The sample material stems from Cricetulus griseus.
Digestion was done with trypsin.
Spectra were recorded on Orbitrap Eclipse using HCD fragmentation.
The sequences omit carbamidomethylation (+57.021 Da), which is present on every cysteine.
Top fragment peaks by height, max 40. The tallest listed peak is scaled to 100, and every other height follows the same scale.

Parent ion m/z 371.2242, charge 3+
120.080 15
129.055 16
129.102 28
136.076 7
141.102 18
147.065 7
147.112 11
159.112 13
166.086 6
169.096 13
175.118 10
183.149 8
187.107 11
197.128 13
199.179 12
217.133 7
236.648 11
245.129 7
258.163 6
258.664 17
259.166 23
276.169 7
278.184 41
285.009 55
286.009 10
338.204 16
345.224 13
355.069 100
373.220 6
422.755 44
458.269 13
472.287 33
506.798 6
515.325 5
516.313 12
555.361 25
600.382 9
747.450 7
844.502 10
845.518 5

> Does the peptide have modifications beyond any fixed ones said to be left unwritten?
Negative.

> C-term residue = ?
R, arginine.

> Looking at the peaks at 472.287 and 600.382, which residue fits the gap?
The two peaks differ by 128.095; this matches lysine (K), residue mass 128.095.

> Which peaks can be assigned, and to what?
175.118 y1, 276.169 y2, 472.287 y4, 236.648 y4 2+, 600.382 y5, 747.450 y6, 844.502 y7, 422.755 y7 2+, 458.269 y8 2+, 506.798 y9 2+, 338.204 y9 3+, 197.128 b2, 373.220 internal-PFK, 120.080 imm(F)

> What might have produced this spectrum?
VPAPFKPVTR (99%)